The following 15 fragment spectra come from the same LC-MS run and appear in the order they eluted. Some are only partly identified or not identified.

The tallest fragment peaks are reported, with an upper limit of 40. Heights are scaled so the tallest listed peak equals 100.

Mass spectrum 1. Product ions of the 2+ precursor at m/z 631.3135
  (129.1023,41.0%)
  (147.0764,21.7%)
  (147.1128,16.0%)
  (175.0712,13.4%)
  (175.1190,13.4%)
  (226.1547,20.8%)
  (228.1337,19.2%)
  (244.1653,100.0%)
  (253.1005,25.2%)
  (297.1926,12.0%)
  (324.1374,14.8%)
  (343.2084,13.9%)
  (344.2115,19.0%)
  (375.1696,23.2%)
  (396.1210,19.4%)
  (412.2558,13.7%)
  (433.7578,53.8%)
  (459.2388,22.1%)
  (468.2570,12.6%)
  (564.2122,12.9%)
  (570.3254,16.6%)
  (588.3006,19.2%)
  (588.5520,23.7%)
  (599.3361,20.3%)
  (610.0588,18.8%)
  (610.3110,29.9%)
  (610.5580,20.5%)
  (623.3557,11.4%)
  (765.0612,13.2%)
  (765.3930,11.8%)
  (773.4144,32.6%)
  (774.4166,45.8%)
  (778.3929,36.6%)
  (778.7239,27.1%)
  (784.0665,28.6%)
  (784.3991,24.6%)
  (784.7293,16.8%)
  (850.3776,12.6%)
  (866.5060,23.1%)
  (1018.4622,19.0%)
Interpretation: M(+15.99)PEPAKSAPAPK + a sodium ion in place of a proton (+21.982 Da) (site open)
Match probability: 0.90
Precursor neutral mass: 1260.612 Da
Annotation: 244.1653 y2; 433.7578 y9 2+; 129.1023 y1-H2O; 866.5060 y9; 226.1547 y2-H2O; 396.1210 b3; 1018.4622 b10; 570.3254 y6; 147.1128 y1; 412.2558 y4; 564.2122 b5; 850.3776 b8; 297.1926 y3-H2O

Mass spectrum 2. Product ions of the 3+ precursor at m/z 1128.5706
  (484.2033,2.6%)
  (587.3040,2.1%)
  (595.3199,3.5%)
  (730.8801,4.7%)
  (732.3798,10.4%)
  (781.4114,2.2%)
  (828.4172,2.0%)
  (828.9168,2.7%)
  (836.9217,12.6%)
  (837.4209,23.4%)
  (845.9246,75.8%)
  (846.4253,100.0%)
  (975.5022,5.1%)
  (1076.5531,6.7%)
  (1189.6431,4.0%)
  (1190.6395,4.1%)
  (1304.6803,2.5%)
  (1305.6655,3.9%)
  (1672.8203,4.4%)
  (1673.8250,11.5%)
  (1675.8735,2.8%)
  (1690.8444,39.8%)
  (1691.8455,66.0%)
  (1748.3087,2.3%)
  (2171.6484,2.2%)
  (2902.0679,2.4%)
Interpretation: not identified
Precursor neutral mass: 3382.690 Da

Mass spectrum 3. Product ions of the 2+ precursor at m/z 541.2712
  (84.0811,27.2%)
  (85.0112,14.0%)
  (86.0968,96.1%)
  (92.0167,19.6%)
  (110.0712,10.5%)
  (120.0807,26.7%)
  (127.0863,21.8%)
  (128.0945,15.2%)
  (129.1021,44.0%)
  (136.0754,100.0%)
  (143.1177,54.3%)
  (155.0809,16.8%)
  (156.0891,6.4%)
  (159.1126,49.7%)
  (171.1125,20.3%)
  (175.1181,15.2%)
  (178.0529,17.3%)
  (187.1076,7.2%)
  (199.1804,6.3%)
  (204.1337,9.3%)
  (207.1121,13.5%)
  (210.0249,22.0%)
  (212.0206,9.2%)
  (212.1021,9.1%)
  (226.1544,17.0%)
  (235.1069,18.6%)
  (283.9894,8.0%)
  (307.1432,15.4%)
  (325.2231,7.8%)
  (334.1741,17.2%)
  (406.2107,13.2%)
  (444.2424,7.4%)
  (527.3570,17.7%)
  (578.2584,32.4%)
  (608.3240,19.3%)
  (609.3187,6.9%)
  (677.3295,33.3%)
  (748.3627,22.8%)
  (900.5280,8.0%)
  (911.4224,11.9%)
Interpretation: GIYAVGDVCGK
Match probability: 0.99
Backbone bonds with an ion: 7 of 10 | Protein match: Glutathione reductase, mitochondrial (GSR, P00390) | Residues: 369-379 | Precursor neutral mass: 1080.528 Da
Annotation: 136.0754 Imm-Y; 86.0968 Imm-L/I; 143.1177 a2; 129.1021 y1-H2O; 677.3295 y7; 578.2584 y6; 84.0811 Imm-K-NH3; 748.3627 y8; 171.1125 b2; 235.1069 int. YA; 334.1741 b3; 307.1432 y3; 207.1121 int. YA-CO; 406.2107 y4; 911.4224 y9; 204.1337 y2; 187.1076 y2-NH3

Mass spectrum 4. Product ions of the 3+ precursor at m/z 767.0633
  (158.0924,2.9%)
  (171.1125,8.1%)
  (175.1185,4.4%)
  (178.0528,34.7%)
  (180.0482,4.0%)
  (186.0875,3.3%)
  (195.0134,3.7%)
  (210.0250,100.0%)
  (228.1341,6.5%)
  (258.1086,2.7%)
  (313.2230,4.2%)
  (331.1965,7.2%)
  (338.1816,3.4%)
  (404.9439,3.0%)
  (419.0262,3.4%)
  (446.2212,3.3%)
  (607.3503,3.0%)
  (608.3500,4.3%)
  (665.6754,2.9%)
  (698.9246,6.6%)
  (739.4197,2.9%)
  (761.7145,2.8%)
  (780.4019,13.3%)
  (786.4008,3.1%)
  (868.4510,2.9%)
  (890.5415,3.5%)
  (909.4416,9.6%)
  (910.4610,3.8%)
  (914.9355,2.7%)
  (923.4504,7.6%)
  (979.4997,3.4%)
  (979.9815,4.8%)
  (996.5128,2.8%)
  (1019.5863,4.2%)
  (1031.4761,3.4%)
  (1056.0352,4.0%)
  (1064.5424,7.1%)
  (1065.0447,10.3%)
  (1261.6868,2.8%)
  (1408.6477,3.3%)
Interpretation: AVGLISHVLEQNQEGDAAYRK as its M+1 isotope
Match probability: 0.35
Also possible: AVGLISHVLEQNQ(+0.98)EGDAAYRK (prob. 0.30); AVGLISHVLEQN(+0.98)QEGDAAYRK (prob. 0.15); AVGLISHVLEQ(+0.98)NQEGDAAYRK (prob. 0.05)
Precursor neutral mass: 2298.168 Da (M+1 peak)
Annotation for the first candidate: 780.4019 y7; 1065.0447 y19 2+ isotope; 909.4416 y8; 171.1125 b2; 1064.5424 y19 2+; 228.1341 b3; 608.3500 y5; 1019.5863 b10; 1056.0352 y19-NH3 2+; 890.5415 b9; 338.1816 int. ISH; 1408.6477 y12; 446.2212 y8-H2O 2+; 1261.6868 b12; 258.1086 int. DAA

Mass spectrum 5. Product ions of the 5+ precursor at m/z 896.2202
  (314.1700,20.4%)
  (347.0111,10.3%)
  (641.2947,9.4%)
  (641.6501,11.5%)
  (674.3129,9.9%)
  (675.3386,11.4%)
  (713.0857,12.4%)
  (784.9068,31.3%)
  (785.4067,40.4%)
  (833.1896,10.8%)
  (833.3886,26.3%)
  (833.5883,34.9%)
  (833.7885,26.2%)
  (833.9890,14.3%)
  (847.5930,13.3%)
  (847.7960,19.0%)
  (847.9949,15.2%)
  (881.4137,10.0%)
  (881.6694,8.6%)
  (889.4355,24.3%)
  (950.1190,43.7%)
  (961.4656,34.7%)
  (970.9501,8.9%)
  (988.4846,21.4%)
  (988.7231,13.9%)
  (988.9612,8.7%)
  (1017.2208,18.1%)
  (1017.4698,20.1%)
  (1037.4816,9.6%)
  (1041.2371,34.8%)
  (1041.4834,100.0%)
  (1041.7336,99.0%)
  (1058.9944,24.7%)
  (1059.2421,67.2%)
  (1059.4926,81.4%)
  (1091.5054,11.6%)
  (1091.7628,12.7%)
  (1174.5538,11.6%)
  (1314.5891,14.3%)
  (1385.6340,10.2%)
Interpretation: LEAPDADELPKGEFDPGQDTYQHPPKDSSGQHVDVSPTSQR as its M+2 isotope
Match probability: 0.25
Also possible: INWMADVSLRGITGSC(+57.02)GLM(+15.99)ANYRYFLEETGPN(+0.98)STSYLGSK as its M+1 isotope (prob. 0.15); INWMADVSLRGITGSC(+57.02)GLM(+15.99)AN(+0.98)YRYFLEETGPNSTSYLGSK as its M+1 isotope (prob. 0.05); IN(+0.98)WMADVSLRGITGSC(+57.02)GLM(+15.99)ANYRYFLEETGPNSTSYLGSK as its M+1 isotope (prob. 0.05); none of these (prob. 0.50)
Precursor neutral mass: 4476.065 Da (M+2 peak)
Annotation for the first candidate: 950.1190 y26 3+; 833.5883 y38 5+ 2nd isotope; 961.4656 y18 2+; 833.3886 y38 5+ isotope; 833.7885 y38 5+ 3rd isotope; 889.4355 y8; 314.1700 b3; 1174.5538 y32 3+; 675.3386 y6; 833.1896 y38 5+; 674.3129 b13-H2O 2+; 1037.4816 y28 3+

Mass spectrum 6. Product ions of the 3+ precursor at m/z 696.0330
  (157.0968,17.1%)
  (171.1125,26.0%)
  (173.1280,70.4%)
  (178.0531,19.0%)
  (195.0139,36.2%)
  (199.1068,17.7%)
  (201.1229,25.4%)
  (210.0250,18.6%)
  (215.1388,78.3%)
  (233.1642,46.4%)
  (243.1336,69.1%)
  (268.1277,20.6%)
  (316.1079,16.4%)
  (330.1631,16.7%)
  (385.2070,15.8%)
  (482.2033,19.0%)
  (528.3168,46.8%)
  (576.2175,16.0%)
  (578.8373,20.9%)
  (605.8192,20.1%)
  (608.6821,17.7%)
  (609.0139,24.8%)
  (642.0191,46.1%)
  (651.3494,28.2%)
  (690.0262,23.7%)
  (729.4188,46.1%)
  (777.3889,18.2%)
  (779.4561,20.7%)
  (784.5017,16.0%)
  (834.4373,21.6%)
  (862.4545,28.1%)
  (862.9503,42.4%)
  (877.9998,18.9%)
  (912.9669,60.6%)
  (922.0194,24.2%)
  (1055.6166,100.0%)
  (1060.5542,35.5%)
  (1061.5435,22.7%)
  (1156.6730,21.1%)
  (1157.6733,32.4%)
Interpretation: FLTAVNLEHPEMLEKASR as its M+1 isotope
Match probability: 0.75
Also possible: none of these (prob. 0.25)
Precursor neutral mass: 2085.077 Da (M+1 peak)
Annotation: 912.9669 y16 2+; 233.1642 a2; 862.9503 y15 2+ isotope; 1060.5542 y9; 862.4545 y15 2+; 690.0262 precursor-NH3 3+; 834.4373 y7; 777.3889 y13 2+

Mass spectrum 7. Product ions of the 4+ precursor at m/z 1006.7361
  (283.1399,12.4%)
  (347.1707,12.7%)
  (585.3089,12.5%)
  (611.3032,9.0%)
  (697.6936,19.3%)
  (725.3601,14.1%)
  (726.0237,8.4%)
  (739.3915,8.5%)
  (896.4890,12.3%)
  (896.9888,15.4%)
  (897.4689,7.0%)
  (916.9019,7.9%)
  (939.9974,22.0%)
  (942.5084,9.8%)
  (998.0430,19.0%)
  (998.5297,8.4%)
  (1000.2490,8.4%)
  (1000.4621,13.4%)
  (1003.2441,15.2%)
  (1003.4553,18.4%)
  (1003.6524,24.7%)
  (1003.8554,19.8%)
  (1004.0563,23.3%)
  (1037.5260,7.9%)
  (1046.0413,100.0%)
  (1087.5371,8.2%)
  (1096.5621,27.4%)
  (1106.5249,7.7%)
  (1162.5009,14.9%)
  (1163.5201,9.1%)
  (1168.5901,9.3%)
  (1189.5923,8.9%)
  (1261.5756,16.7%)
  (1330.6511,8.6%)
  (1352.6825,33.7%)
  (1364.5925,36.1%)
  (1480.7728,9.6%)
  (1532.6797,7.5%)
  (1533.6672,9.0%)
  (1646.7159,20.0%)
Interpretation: AFQYVETHGEVCPANWTPDSPTIKPSPAASKEYFQK
Match probability: 0.90
Backbone bonds with an ion: 14 of 35 | Protein match: Thioredoxin-dependent peroxide reductase, mitochondrial (PRDX3, P30048) | Residues: 218-253 | Precursor neutral mass: 4022.915 Da
Annotation: 1046.0413 y19 2+; 1364.5925 b12; 1352.6825 y12; 1096.5621 y20 2+; 939.9974 y17 2+; 1646.7159 b15; 697.6936 y19 3+; 1261.5756 b11; 896.9888 y16 2+ isotope; 1162.5009 b10; 347.1707 b3; 585.3089 y4; 283.1399 int. PAN; 896.4890 y16 2+; 1480.7728 y13; 1168.5901 y10; 611.3032 int. PDSPTI; 1189.5923 y21 2+; 1330.6511 y24 2+; 1037.5260 y19-NH3 2+; 916.9019 b16 2+; 1532.6797 b14

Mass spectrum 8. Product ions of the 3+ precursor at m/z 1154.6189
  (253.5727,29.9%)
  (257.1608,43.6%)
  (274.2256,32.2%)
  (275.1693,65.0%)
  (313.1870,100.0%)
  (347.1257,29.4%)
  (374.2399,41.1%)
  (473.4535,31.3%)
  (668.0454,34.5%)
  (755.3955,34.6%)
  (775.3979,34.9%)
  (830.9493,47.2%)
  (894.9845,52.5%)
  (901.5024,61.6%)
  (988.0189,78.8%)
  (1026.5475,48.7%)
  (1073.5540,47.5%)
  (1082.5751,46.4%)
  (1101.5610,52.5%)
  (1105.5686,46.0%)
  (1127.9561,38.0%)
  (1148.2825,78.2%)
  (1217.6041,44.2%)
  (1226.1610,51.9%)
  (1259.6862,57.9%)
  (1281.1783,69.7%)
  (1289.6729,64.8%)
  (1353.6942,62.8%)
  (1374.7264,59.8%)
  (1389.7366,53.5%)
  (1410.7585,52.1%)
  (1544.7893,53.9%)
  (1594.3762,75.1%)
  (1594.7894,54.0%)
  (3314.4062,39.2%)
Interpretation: LAQLEEAKQASIQHIQNAIDTEKSQQALVQK as its M+1 isotope
Match probability: 0.85
Also possible: LAQLEEAKQASIQHIQN(+0.98)AIDTEKSQQALVQK (prob. 0.05)
Backbone bonds with an ion: 12 of 30 | Protein match: ATP synthase peripheral stalk subunit b, mitochondrial (ATP5PB, P24539) | Residues: 132-162 | Precursor neutral mass: 3460.835 Da (M+1 peak)
Annotation for the first candidate: 313.1870 b3; 1148.2825 precursor-H2O 3+; 1281.1783 y23-NH3 2+; 275.1693 y2; 1289.6729 y23 2+; 901.5024 y8; 1374.7264 y12; 1259.6862 y11; 894.9845 b16 2+; 1101.5610 b20 2+; 1410.7585 b13; 830.9493 b15 2+; 1082.5751 b10; 257.1608 y2-H2O; 374.2399 y3; 755.3955 b7

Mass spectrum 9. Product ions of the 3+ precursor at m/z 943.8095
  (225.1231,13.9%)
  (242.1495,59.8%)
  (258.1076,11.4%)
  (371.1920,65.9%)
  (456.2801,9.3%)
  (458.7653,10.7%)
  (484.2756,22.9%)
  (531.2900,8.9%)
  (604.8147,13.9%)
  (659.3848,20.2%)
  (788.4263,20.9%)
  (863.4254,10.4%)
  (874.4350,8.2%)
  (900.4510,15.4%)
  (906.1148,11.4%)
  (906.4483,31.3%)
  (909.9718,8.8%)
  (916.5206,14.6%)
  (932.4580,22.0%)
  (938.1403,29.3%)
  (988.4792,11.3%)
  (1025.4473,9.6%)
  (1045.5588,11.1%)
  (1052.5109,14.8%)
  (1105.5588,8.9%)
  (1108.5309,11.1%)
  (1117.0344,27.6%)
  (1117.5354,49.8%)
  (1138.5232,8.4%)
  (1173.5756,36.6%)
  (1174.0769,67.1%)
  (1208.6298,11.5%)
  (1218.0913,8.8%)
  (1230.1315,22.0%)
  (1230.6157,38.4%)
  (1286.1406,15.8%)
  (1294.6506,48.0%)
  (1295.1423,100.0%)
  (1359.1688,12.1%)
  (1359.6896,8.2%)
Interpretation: IQEIIEQLDVTTSEYEKEKLNER plus a sodium ion in place of a proton (+21.982 Da), site not determined
Match probability: 0.90
Protein match: 60 kDa heat shock protein, mitochondrial (HSPD1, P10809) | Residues: 371-393 | Precursor neutral mass: 2828.407 Da
Annotation: 1295.1423 y21 2+ isotope; 1174.0769 y19 2+ isotope; 371.1920 b3; 242.1495 b2; 1117.5354 y18 2+ isotope; 1294.6506 y21 2+; 1173.5756 y19 2+; 906.4483 y22 3+ isotope; 938.1403 precursor-NH3 3+; 1117.0344 y18 2+; 484.2756 b4; 1230.1315 y20 2+; 788.4263 y6; 659.3848 y5; 1286.1406 y21-NH3 2+; 1052.5109 y17 2+; 916.5206 y7; 604.8147 y9 2+; 225.1231 b2-NH3; 1208.6298 y9; 906.1148 y22 3+; 258.1076 int. QE; 988.4792 y16 2+; 1045.5588 y8; 1108.5309 y18-NH3 2+; 458.7653 y7 2+; 863.4254 y14 2+; 456.2801 a4; 531.2900 y4

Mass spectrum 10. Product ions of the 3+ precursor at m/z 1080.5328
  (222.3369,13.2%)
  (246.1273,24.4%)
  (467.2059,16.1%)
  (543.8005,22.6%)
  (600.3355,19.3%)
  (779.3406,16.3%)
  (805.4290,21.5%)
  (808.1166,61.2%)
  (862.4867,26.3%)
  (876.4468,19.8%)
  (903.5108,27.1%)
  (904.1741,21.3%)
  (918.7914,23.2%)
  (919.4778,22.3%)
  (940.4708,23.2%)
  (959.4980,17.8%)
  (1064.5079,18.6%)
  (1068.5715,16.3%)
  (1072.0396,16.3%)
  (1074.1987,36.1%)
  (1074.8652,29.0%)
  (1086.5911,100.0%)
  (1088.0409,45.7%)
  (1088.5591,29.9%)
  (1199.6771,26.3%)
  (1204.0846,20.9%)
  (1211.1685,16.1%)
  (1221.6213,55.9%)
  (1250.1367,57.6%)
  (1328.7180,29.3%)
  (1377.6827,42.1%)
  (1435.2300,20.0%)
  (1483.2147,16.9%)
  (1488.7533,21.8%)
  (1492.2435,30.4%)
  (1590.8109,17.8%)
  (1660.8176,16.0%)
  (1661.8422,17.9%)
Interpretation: GQAGGGGPGTGPGLGEAGSLATC(+57.02)ELPLAKSEWQK as its M+1 isotope
Match probability: 0.90
Backbone bonds with an ion: 12 of 33 | Protein match: Methionine-R-sulfoxide reductase B2, mitochondrial (MSRB2, Q9Y3D2) | Residues: 23-56 | Precursor neutral mass: 3238.577 Da (M+1 peak)
Annotation: 1086.5911 y9; 1250.1367 y24 2+; 1221.6213 y23 2+; 1088.0409 y20 2+; 1377.6827 y27 2+; 1074.1987 precursor-H2O 3+; 1328.7180 y11; 1199.6771 y10; 543.8005 y9 2+; 1488.7533 y12; 805.4290 y6; 876.4468 y7; 600.3355 y10 2+; 1064.5079 b14; 959.4980 y17 2+; 1483.2147 y31-NH3 2+; 779.3406 b11-H2O; 1068.5715 y9-H2O; 467.2059 b7-H2O; 1660.8176 y14

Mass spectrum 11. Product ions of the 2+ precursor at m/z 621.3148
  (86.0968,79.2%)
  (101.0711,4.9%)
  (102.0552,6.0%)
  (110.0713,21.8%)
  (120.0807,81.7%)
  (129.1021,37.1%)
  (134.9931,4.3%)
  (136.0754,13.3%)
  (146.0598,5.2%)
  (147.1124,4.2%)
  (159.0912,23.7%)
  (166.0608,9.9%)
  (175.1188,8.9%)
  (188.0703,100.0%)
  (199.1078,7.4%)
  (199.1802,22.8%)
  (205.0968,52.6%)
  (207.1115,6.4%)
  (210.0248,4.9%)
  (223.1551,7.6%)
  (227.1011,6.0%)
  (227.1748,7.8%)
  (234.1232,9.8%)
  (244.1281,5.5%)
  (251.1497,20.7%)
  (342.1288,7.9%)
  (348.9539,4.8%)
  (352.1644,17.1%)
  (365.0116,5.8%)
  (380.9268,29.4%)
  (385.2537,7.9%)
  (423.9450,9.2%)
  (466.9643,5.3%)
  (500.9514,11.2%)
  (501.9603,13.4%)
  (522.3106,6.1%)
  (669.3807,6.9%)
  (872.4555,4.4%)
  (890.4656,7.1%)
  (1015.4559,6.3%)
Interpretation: LLDKMTTSFW
Match probability: 0.60
Also possible: none of these (prob. 0.40)
Precursor neutral mass: 1240.615 Da
Annotation: 120.0807 Imm-F; 86.0968 Imm-L/I; 205.0968 y1; 159.0912 Imm-W; 199.1802 a2; 352.1644 y2; 227.1748 b2; 890.4656 b8; 1015.4559 y8; 244.1281 int. DK; 872.4555 b8-H2O

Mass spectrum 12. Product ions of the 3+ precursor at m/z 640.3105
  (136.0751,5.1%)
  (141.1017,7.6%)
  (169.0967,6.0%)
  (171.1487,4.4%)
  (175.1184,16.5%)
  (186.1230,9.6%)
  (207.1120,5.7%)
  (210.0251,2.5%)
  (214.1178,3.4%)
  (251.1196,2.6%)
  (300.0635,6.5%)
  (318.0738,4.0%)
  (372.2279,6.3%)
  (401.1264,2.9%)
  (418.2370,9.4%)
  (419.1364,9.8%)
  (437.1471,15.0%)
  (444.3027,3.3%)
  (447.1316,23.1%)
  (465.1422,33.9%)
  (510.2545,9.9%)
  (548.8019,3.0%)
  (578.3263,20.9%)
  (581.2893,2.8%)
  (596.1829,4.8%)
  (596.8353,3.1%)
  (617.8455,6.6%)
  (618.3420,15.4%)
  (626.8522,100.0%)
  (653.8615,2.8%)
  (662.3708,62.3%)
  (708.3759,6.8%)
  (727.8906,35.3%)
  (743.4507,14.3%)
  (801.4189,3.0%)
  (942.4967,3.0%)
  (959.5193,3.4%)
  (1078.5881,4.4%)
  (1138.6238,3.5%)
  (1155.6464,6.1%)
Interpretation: C(+39.99)SSFMAPPVTDLGELRR
Match probability: 0.70
Also possible: none of these (prob. 0.30)
Precursor neutral mass: 1917.910 Da
Annotation: 626.8522 y11 2+; 662.3708 y12 2+; 727.8906 y13 2+; 465.1422 b4; 447.1316 b4-H2O; 578.3263 y10 2+; 175.1184 y1; 618.3420 y11-NH3 2+; 437.1471 a4; 743.4507 y6; 510.2545 int. PPVTD; 141.1017 int. AP-CO; 617.8455 y11-H2O 2+; 300.0635 b3-H2O; 372.2279 y6 2+; 1155.6464 y10; 169.0967 int. AP; 596.1829 b5; 318.0738 b3; 1138.6238 y10-NH3; 959.5193 y8; 444.3027 y3; 801.4189 y14 2+; 942.4967 y8-NH3; 653.8615 y12-NH3 2+

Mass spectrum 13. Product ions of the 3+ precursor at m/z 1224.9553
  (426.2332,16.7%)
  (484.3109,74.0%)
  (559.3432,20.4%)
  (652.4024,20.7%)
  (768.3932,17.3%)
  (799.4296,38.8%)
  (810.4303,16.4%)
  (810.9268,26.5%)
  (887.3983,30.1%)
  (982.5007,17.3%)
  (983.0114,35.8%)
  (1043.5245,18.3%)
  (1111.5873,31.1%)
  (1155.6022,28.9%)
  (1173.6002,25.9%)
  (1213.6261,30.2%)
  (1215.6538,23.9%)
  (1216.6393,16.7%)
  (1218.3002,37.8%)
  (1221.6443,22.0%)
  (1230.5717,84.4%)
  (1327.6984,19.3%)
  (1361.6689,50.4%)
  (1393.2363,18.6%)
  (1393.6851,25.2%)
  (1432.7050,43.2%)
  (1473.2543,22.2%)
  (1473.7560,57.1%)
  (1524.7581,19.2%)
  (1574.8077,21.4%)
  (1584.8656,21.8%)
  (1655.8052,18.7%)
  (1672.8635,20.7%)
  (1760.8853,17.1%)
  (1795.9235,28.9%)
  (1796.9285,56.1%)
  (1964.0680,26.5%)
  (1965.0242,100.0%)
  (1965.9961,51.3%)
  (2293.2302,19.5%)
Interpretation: VWSRNEDITEPQSILAAAEKAGMSAEQAQGLLEK as its M+2 isotope
Match probability: 0.60
Also possible: none of these (prob. 0.40)
Precursor neutral mass: 3671.844 Da (M+2 peak)
Annotation: 1230.5717 b10; 484.3109 y4-H2O; 1361.6689 y13; 1432.7050 y14; 887.3983 b7; 1173.6002 y11; 559.3432 y5; 1655.8052 b14; 982.5007 b18-H2O 2+; 1760.8853 y17; 426.2332 int. PQSI

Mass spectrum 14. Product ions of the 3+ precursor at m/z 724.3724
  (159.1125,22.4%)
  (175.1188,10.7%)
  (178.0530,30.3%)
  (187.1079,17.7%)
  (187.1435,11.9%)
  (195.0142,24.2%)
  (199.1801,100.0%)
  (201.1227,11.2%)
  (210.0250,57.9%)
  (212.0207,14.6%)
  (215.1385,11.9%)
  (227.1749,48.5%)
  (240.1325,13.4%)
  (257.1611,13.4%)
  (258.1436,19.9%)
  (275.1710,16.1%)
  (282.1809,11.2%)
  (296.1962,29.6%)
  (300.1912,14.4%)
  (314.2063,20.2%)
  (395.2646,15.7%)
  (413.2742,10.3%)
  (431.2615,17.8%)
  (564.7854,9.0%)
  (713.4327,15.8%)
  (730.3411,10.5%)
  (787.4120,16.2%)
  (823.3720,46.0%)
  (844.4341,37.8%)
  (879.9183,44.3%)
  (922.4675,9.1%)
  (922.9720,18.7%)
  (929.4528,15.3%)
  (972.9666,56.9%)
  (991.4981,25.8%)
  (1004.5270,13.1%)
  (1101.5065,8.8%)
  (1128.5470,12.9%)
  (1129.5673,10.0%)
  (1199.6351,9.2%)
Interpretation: ILSVLGECLDHFGPGCVGVQK
Match probability: 0.99
Backbone bonds with an ion: 11 of 20 | Protein match: Poly(A) RNA polymerase, mitochondrial (MTPAP, Q9NVV4) | Residues: 284-304 | Precursor neutral mass: 2170.095 Da
Annotation: 199.1801 a2; 972.9666 y19 2+; 227.1749 b2; 823.3720 y16 2+; 879.9183 y17 2+; 844.4341 y9; 296.1962 b3-H2O; 991.4981 y10; 159.1125 int. SV-CO; 314.2063 b3; 258.1436 y2-NH3; 431.2615 y4; 187.1079 int. SV; 787.4120 y8; 275.1710 y2; 395.2646 b4-H2O; 929.4528 y18 2+; 300.1912 int. LSV; 257.1611 y2-H2O; 1128.5470 y11; 201.1227 int. LS; 282.1809 int. LSV-H2O; 730.3411 y14 2+; 413.2742 b4; 564.7854 y11 2+

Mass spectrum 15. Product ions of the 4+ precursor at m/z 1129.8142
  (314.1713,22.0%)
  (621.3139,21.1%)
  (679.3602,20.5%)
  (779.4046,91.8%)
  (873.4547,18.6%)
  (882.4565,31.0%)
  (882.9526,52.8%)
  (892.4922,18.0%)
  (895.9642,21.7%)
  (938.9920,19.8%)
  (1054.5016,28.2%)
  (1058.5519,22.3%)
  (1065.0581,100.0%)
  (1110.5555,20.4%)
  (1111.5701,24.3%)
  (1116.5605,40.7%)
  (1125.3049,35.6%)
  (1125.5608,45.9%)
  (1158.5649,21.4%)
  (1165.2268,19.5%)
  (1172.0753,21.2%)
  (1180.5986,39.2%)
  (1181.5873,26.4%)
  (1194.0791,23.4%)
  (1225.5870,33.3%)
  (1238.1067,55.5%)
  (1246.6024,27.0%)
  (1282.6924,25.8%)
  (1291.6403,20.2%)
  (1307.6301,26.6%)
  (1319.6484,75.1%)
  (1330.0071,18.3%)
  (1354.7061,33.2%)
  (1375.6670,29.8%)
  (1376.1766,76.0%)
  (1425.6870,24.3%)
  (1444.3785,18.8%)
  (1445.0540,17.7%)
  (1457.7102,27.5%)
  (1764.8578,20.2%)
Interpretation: VQHYRELLDSLPMDAYTHGC(+57.02)ILHPELTVDSMIPAYATTR as its M+2 isotope
Match probability: 0.60
Also possible: none of these (prob. 0.40)
Precursor neutral mass: 4515.228 Da (M+2 peak)
Annotation: 779.4046 y7; 1376.1766 b23 2+ isotope; 882.9526 y16 2+; 1225.5870 y11; 1354.7061 b11; 1375.6670 b23 2+; 1457.7102 y26-H2O 2+; 1307.6301 y12-NH3; 1425.6870 y13; 621.3139 b10 2+; 1110.5555 y10; 1764.8578 y16; 892.4922 y8

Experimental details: Species in the dataset: Homo sapiens and Mus musculus. Digestion of the proteins employed trypsin. Measurements were performed with Q Exactive as the instrument.